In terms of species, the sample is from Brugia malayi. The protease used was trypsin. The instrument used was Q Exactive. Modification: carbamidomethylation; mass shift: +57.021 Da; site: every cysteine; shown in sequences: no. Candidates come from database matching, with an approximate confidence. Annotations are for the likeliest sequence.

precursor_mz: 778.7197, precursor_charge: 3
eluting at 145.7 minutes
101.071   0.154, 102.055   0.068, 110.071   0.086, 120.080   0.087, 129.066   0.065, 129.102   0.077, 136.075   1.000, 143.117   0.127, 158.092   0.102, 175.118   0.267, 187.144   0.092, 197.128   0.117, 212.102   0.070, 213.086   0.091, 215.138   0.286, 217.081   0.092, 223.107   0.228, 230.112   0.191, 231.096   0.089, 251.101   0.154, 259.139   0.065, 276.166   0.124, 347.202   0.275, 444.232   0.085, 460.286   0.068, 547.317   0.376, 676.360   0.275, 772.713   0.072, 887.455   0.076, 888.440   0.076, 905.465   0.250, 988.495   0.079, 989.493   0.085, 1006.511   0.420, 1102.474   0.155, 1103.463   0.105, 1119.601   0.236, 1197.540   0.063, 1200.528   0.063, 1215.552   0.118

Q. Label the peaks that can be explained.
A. 136.075: Y immonium | 1006.511: y9 | 547.317: y5 | 215.138: internal-LT | 347.202: y3 | 676.360: y6 | 175.118: y1 | 905.465: y8 | 1119.601: y10 | 223.107: a2 | 230.112: internal-TQ | 1102.474: b11 | 101.071: Q immonium | 251.101: b2 | 276.166: y2 | 1215.552: b12 | 197.128: internal-LT-H2O | 158.092: y1-NH3 | 217.081: internal-TD | 187.144: internal-LT-CO | 213.086: internal-TE-H2O | 231.096: internal-TE | 989.493: y9-NH3 | 444.232: y8-H2O++ | 988.495: y9-H2O | 887.455: y8-H2O | 888.440: y8-NH3 | 772.713: precursor-H2O+++ | 212.102: internal-TQ-H2O | 102.055: E immonium | 460.286: y4 | 259.139: y2-NH3 | 1197.540: b12-H2O

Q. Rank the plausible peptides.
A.
1. YSYGSTDTGLGILTQTESIATR	0.99

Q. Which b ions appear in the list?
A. b2, b11 and b12.

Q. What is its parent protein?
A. Bm2291 (Bm2291, A0A0H5SDM0), residues 108 to 129.